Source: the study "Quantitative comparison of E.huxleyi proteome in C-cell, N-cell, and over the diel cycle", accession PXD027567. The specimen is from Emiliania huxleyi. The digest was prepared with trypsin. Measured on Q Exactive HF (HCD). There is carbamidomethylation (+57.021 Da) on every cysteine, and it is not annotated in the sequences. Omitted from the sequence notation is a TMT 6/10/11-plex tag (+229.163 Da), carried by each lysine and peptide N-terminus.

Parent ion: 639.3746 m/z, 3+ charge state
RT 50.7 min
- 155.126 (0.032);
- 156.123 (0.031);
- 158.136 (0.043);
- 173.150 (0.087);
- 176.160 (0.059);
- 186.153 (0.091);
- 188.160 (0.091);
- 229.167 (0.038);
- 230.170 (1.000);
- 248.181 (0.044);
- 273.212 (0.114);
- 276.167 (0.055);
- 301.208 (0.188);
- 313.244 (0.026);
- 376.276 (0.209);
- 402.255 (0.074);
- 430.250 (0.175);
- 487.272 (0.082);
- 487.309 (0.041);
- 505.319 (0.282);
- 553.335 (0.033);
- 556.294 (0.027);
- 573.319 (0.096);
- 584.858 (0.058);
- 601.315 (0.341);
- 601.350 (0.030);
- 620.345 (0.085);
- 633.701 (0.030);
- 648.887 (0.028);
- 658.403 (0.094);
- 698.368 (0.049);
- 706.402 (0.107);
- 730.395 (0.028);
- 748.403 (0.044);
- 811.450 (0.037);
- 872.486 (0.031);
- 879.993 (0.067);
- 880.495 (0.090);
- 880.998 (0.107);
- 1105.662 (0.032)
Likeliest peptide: AEGNPIKQDEK
Confidence in the match: 0.99
Elemental formula: C75[13C]12H145N18[15N]3O26
Explained intensity: 78%
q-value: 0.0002
Measured neutral mass: 1915.102 Da
Residues the ladder does not order: none
What each peak is: whole tag (230.170) | a1 (273.212) | b1 (301.208) | y1 (376.276) | a2 (402.255) | b2 (430.250) | b3 (487.272) | y2-H2O (487.309) | y2 (505.319) | y5++ (553.335) | a4 (573.319) | b7++ (584.858) | b4 (601.315) | int(KQD) (601.350) | y3 (620.345) | p-NH3+++ (633.701) | b8++ (648.887) | y7++ (658.403) | b5 (698.368) | b9++ (706.402) | y4-H2O (730.395) | y4 (748.403) | b6 (811.450) | y5 (1105.662)